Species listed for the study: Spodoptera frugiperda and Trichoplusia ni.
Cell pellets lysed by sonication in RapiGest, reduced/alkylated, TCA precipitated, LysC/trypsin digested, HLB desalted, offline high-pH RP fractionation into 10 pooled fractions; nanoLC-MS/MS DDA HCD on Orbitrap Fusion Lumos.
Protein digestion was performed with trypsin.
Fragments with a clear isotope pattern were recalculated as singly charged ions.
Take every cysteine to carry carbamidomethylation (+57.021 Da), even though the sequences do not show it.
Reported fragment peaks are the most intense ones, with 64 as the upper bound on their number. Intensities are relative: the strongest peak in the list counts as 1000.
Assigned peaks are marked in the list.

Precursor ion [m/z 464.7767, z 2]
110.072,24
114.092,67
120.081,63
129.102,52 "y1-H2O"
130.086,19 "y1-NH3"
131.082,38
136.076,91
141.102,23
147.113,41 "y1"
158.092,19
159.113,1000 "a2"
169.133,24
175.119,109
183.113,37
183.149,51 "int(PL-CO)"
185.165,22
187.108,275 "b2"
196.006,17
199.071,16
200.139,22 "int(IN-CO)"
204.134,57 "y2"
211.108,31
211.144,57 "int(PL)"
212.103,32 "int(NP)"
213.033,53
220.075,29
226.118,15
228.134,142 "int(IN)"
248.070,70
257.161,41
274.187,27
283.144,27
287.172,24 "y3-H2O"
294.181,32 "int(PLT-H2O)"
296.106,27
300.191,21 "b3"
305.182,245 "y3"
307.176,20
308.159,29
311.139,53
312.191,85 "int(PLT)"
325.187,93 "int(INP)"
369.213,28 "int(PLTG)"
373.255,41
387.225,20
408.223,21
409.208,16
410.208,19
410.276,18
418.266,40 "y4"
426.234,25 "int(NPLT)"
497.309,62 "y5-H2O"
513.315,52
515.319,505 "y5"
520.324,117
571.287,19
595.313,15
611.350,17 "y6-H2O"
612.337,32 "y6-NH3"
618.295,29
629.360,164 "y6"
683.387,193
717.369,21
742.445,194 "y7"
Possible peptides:
- SVINPLTGK, confident
Modified residues: none
Formula: C41H73N11O13
Error: -0.1 ppm
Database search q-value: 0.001
Cleavage: one end was not made by the enzyme
Residues the ladder does not order: S1-V2